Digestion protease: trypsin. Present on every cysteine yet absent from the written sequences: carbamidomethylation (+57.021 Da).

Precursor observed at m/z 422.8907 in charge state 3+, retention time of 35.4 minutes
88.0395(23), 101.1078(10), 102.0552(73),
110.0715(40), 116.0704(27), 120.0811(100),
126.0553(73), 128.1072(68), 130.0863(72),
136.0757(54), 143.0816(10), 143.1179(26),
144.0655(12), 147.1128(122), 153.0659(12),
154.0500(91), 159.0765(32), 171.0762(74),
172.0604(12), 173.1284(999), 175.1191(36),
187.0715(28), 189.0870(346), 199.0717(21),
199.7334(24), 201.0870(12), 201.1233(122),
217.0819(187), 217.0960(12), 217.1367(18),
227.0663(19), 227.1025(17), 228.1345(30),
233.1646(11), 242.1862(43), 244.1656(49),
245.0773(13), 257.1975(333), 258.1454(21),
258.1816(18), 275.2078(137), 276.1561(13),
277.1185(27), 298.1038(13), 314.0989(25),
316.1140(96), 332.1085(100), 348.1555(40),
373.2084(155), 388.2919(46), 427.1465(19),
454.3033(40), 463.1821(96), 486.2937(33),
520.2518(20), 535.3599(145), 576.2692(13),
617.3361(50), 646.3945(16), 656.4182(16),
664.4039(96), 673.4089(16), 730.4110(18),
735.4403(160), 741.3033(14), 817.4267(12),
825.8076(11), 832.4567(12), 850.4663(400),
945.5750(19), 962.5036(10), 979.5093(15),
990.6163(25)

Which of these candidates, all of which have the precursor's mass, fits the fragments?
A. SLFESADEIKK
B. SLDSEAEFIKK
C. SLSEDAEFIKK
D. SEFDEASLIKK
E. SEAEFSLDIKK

C
b and y ions matched in the spectrum: 4 for A, 7 for B, 9 for C, 4 for D and 4 for E.

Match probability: 99%
Peak identities:
88.0395  immonium D
101.1078  immonium K
102.0552  immonium E
120.0811  immonium F
130.0863  y1-NH3
147.1128  y1
159.0765  DA-CO internal
173.1284  a2
187.0715  DA internal
189.0870  SE-CO internal
199.0717  SE-H2O internal
201.0870  AE internal
201.1233  b2
217.0819  SE internal
227.0663  ED-H2O internal
242.1862  IK internal
245.0773  ED internal
257.1975  y2-H2O
258.1816  y2-NH3
275.2078  y2
277.1185  EF internal
298.1038  EDA-H2O internal
314.0989  SED-H2O internal
316.1140  EDA internal
332.1085  SED internal
348.1555  AEF internal
388.2919  y3
463.1821  DAEF internal
535.3599  y4
646.3945  y5-H2O
664.4039  y5
735.4403  y6
832.4567  y7-H2O
850.4663  y7
979.5093  y8